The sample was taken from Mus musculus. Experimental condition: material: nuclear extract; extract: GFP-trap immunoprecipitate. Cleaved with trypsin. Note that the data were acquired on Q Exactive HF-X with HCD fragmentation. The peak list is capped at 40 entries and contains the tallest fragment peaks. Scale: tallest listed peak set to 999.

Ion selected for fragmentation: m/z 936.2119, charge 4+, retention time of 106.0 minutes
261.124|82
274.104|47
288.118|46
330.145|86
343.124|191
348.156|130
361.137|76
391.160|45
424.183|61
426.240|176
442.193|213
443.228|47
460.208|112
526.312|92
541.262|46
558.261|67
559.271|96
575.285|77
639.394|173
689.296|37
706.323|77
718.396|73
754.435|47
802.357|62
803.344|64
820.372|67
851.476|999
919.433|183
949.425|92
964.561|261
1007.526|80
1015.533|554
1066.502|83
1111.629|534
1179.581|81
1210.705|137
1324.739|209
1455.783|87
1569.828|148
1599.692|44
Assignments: 526.312: y4; 639.394: y5 +I; 754.435: y6 +D; 851.476: y7 +P; 426.240: y7 2+; 964.561: y8 +L; 1111.629: y9 +F; 1210.705: y10 +V; 1324.739: y11 +N; 1455.783: y12 +M; 1569.828: y13 +N; 1015.533: y17 2+; 274.104: b3 +DSA; 361.137: b4 +S; 460.208: b5 +V; 559.271: b6 +V; 802.357: b8 +DQ; 949.425: b9 +F; 1599.692: b15; 343.124: b4-H2O; 442.193: b5-H2O; 541.262: b6-H2O; 261.124: int PY; 288.118: int TEG; 330.145: int PYS-H2O; 348.156: int PYS; 391.160: int DQF; 575.285: int PYSIN; 706.323: int PYSINM
Likeliest peptide: DSASVVDQFFTDTEGIPYSINMNVFLPDITHLR [firm]
Mods: none
Formula: C168H253N41O54S
Monoisotopic mass: 3740.8032 Da
Mass error: +4.1 ppm
Explained intensity: 85%
Cleavages seen: 18 of 32
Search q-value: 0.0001
Source protein: Krueppel-like factor 5 (Klf5, Q9Z0Z7)
Taxon: Mus musculus
Observed mass: 3740.818 Da